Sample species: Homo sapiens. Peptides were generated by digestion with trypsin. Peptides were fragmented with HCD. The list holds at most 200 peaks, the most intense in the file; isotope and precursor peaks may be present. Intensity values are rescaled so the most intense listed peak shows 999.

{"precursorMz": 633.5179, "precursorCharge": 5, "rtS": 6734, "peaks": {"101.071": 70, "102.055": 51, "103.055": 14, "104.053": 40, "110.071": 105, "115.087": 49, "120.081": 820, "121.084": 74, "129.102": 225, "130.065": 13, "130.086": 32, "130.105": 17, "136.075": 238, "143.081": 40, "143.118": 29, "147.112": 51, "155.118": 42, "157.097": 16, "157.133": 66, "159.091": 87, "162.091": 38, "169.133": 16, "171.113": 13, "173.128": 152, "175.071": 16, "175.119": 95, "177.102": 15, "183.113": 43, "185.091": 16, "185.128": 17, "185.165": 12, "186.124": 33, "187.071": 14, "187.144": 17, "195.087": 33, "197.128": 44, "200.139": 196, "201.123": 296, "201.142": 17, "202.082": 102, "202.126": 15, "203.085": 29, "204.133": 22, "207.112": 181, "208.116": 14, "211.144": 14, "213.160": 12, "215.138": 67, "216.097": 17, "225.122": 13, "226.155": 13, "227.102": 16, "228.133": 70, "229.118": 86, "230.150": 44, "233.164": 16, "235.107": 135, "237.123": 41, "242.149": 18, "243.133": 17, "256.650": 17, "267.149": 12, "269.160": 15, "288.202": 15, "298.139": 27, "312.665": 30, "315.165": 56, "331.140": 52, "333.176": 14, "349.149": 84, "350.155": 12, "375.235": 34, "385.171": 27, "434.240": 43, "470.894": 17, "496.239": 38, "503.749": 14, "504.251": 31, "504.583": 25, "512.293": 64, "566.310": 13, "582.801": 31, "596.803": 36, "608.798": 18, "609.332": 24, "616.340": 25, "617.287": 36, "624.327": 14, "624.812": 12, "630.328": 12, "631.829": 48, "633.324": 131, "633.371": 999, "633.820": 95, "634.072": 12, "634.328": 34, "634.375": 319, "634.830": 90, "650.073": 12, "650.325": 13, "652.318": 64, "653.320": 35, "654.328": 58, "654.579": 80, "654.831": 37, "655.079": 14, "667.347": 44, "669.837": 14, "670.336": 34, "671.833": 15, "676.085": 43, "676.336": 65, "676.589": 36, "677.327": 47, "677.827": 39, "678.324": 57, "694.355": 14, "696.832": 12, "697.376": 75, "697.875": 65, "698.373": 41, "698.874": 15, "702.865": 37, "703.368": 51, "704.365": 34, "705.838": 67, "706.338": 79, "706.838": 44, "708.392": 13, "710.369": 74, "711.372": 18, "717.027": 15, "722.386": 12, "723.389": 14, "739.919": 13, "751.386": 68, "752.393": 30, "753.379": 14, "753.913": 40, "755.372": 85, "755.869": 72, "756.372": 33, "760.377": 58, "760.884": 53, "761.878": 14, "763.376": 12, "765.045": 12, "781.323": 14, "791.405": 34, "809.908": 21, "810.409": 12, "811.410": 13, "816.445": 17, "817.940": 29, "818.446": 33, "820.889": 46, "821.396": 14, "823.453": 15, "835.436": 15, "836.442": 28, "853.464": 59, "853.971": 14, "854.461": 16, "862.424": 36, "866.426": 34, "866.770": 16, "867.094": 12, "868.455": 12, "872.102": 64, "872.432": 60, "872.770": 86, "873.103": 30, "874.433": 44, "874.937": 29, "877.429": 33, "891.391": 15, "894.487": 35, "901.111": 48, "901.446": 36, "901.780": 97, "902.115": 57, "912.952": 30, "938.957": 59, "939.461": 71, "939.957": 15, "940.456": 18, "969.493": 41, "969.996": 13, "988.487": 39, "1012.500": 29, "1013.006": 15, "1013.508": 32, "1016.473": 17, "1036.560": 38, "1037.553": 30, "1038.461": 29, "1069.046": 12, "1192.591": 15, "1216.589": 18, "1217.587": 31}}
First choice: FSNISPENHISLTNVVGHSLGC(cam)TWHSLR as its M+1 isotope (low) / FSNISPENHISLTN(deam)VVGHSLGC(cam)TWHSLR (very low)
Either deamidation, or the instrument picked a heavier isotope.
From protein: Interferon-inducible double-stranded RNA-dependent protein kinase activator A (PRKRA, O75569)
Protein positions: 192-219
Protein's organism: Homo sapiens
Observed mass: 3162.553 Da (M+1 peak)
Annotation (best match):
ion	m/z
imm E	102.055
imm H	110.071
imm F	120.081
imm F isotope	121.084
imm W	159.091
y(1)+	175.119
a(2)+	207.112
a(2)+ isotope	208.116
b(2)+	235.107
y(4)++	256.650
y(2)+	288.202
int(SNI)	315.165
b(3)-H2O+	331.140
b(3)+	349.149
b(3)+ isotope	350.155
y(3)+	375.235
y(12)+++	470.894
y(4)+	512.293
y(10)++	608.798
b(12)++	670.336
y(11)++	677.327
y(11)++ isotope	677.827
int(PENHIS)	678.324
y(12)-H2O++	696.832
y(12)++	705.838
y(12)++ isotope	706.338
y(12)++ 2nd isotope	706.838
y(13)++	755.372
y(13)++ isotope	755.869
y(13)++ 2nd isotope	756.372
y(23)+++	872.102
y(23)+++ isotope	872.432
y(23)+++ 2nd isotope	872.770
y(23)+++ 3rd isotope	873.103
y(24)+++	901.111
y(24)+++ isotope	901.446
y(24)+++ 2nd isotope	901.780
y(24)+++ 3rd isotope	902.115
y(18)++	1012.500
y(18)++ isotope	1013.006
y(18)++ 2nd isotope	1013.508
y(8)+	1016.473
y(19)++	1069.046
y(10)+	1216.589
y(10)+ isotope	1217.587